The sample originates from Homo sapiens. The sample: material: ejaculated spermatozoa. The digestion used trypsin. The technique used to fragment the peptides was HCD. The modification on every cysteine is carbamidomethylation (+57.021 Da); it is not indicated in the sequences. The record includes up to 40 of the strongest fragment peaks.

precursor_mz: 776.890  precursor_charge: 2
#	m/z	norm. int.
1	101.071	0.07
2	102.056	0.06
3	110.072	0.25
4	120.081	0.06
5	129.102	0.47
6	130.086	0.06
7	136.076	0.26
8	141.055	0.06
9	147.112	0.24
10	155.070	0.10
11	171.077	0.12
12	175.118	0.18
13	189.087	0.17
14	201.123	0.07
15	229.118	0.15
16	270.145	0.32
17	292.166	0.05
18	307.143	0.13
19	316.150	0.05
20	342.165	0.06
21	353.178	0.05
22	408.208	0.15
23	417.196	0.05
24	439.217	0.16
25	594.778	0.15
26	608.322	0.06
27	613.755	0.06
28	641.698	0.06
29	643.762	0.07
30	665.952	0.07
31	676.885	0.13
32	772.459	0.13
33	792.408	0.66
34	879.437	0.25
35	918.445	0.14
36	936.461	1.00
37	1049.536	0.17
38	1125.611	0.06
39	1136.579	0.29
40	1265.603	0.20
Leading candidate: TSVESLGSPSSLSSSK
Confidence in the match: 99%
Formula: C63H109N17O28
Monoisotopic mass: 1551.7628 Da
From protein: Putative protein SPATA31J1 (SPATA31J1, A6NFR6)
Measured neutral mass: 1551.765 Da
Residues whose order the peaks leave open: T1-S2, V3-E4, P9-S10, S11-L12
Peak identities: 102.056: imm. E | 129.102: y1-H2O | 130.086: y1-NH3 | 147.112: y1 | 171.077: b2-H2O | 189.087: b2 | 201.123: int. SL | 229.118: int. VE | 270.145: b3-H2O | 316.150: int. SVE | 408.208: y4 | 417.196: b4 | 608.322: y6 | 792.408: y8 | 879.437: y9 | 918.445: y10-H2O | 936.461: y10 | 1049.536: y11 | 1136.579: y12